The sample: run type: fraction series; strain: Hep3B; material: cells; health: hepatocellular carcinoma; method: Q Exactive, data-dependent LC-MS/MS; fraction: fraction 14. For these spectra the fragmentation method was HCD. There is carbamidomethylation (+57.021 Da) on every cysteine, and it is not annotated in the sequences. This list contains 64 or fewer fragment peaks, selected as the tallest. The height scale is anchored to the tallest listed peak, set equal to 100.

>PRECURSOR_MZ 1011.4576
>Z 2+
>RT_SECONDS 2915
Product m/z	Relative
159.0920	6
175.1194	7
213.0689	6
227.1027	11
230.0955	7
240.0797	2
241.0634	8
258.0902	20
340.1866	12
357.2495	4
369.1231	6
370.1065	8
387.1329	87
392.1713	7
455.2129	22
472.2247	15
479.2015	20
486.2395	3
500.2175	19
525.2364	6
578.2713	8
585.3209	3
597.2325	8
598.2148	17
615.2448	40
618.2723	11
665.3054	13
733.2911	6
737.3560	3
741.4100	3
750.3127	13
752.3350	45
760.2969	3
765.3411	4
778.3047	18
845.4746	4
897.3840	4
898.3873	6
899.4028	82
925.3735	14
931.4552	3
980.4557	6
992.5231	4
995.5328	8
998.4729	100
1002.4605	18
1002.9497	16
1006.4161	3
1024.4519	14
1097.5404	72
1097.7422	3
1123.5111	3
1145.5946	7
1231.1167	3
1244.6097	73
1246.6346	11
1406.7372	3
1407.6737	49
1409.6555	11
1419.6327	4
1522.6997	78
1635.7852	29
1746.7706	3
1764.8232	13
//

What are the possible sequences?
- CPELDYFVVFSSVSCGR, probability 0.99

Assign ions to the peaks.
175.12 y1 | 227.10 internal PE | 230.10 a2 | 240.08 b2-H2O | 258.09 b2 | 340.19 internal PEL | 369.12 b3-H2O | 387.13 b3 | 392.17 y3 | 455.21 internal PELD | 472.22 a4 | 479.20 y4 | 500.22 b4 | 525.24 internal DYFV | 578.27 y5 | 597.23 b5-H2O | 615.24 b5 | 665.31 y6 | 750.31 a6 | 752.34 y7 | 760.30 b6-H2O | 765.34 internal PELDYF | 778.30 b6 | 897.38 a7 | 899.40 y8 | 925.37 b7 | 980.46 y9-H2O | 998.47 y9 | 1002.46 p-H2O^2 | 1002.95 p-NH3^2 | 1024.45 b8 | 1097.54 y10 | 1123.51 b9 | 1244.61 y11 | 1407.67 y12 | 1522.70 y13 | 1635.79 y14 | 1764.82 y15

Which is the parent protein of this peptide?
Fatty acid synthase (FASN, P49327), residues 2010 to 2026.

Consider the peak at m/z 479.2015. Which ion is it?
Peak at m/z 479.2015, assigned y4: the last 4 residues (SCGR), charge 1+.